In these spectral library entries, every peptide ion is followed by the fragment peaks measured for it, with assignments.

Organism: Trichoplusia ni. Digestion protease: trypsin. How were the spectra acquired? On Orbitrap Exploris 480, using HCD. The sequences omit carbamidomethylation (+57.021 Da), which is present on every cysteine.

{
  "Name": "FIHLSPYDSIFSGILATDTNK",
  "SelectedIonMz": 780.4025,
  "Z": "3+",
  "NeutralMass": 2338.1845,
  "mzs": [120.081, 129.102, 130.065, 130.086, 136.076, 143.118, 147.113, 159.092, 185.056, 189.087, 199.180, 201.123, 207.113, 217.082, 217.097, 226.119, 227.103, 233.128, 233.164, 235.107, 237.123, 251.149, 258.145, 261.155, 265.118, 274.119, 292.130, 338.182, 348.198, 362.202, 376.151, 377.219, 398.218, 463.182, 477.231, 487.242, 511.302, 521.753, 530.759, 578.278, 598.334, 631.304, 649.315, 744.392, 762.399, 858.448, 875.483, 892.458, 932.504, 973.474, 1001.534, 1002.524, 1019.537, 1042.500, 1060.509, 1145.593, 1148.595, 1155.579, 1166.605, 1173.592, 1320.666, 1446.705, 1464.713, 1465.715],
  "intensities": [100.0, 29.5, 5.1, 11.5, 18.1, 6.5, 15.2, 23.4, 4.6, 5.0, 4.7, 4.7, 7.2, 5.4, 4.8, 4.9, 4.7, 5.4, 5.7, 6.8, 13.4, 4.7, 6.0, 14.9, 6.2, 7.0, 6.1, 8.8, 5.7, 13.4, 9.3, 8.4, 20.9, 6.4, 14.9, 6.7, 21.5, 7.0, 16.9, 34.5, 35.3, 8.9, 66.7, 4.8, 70.7, 8.5, 10.4, 7.4, 40.0, 14.6, 7.0, 4.8, 34.8, 45.9, 52.3, 5.5, 5.7, 17.1, 27.4, 23.5, 7.8, 6.5, 13.4, 15.6],
  "annotation": ["F immonium", "y1-H2O", "", "y1-NH3", "Y immonium", "", "y1", "", "", "int(TD-CO)", "", "int(LS)", "int(FS-CO)", "int(TD)", "int(FS-H2O)", "", "", "", "a2", "int(FS)", "", "int(IH)", "int(SGI)", "", "", "int(FSG-H2O)", "int(FSG)", "int(HLS)", "b6^2+", "y3", "int(PYD)", "", "b3", "int(SPYD)", "y4", "b8^2+", "b4", "b9-H2O^2+", "b9^2+", "y5", "b5", "y6-H2O", "y6", "y7-H2O", "y7", "b7", "y8", "", "y9", "b8", "y10-H2O", "", "y10", "b9-H2O", "b9", "a10", "y11-H2O", "b10-H2O", "y11", "b10", "b11", "b13-H2O", "b13", "b13 isotope"]
}
ID confidence: high

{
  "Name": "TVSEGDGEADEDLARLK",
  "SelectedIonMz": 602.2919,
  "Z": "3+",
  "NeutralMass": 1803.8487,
  "mzs": [128.107, 129.102, 130.086, 147.113, 154.050, 171.076, 173.056, 173.128, 187.071, 188.103, 189.087, 201.123, 217.082, 230.077, 258.108, 260.197, 274.103, 284.088, 288.156, 302.098, 341.109, 345.159, 358.227, 359.121, 371.120, 389.129, 416.297, 422.748, 428.141, 470.151, 471.202, 487.334, 489.213, 515.778, 557.184, 575.194, 584.287, 600.419, 608.812, 666.326, 685.831, 694.836, 715.448, 750.352, 750.851, 759.359, 775.858, 793.867, 802.874, 826.477, 844.489, 941.503, 942.492, 959.516, 988.533, 1012.544, 1030.553, 1159.593, 1198.605, 1216.616, 1331.643, 1345.544, 1370.640, 1388.664],
  "intensities": [4.4, 6.4, 1.9, 3.8, 1.7, 3.4, 1.7, 100.0, 6.2, 1.2, 10.9, 18.8, 11.6, 1.8, 2.0, 2.3, 4.1, 2.4, 2.0, 2.0, 2.9, 2.0, 1.3, 2.5, 1.4, 3.8, 3.8, 1.3, 1.7, 1.7, 2.4, 5.7, 1.6, 3.6, 2.3, 1.3, 1.4, 9.7, 12.2, 3.0, 1.5, 16.8, 8.5, 2.6, 2.7, 3.7, 1.5, 3.5, 22.6, 2.1, 11.3, 1.3, 1.7, 14.9, 1.4, 1.5, 19.1, 4.1, 1.2, 8.5, 2.1, 1.7, 1.5, 7.4],
  "annotation": ["", "y1-H2O", "y1-NH3", "y1", "", "", "int(GD)", "a2", "int(EG)", "", "int(SE-CO)", "b2", "int(SE)", "int(GDG)", "int(GEA)", "y2", "int(SEG)", "int(EGD-H2O)", "b3", "int(EGD)", "", "", "y6^2+", "int(EGDG)", "", "int(SEGD)", "y3", "y7^2+", "", "", "", "y4", "", "y9^2+", "", "", "", "y5", "y11^2+", "y12^2+", "y13-H2O^2+", "y13^2+", "y6", "y14-H2O^2+", "y14-NH3^2+", "y14^2+", "", "y15-H2O^2+", "y15^2+", "y7-H2O", "y7", "y8-H2O", "y8-NH3", "y8", "", "y9-H2O", "y9", "y10", "y11-H2O", "y11", "y12", "", "", "y13"]
}
ID confidence: high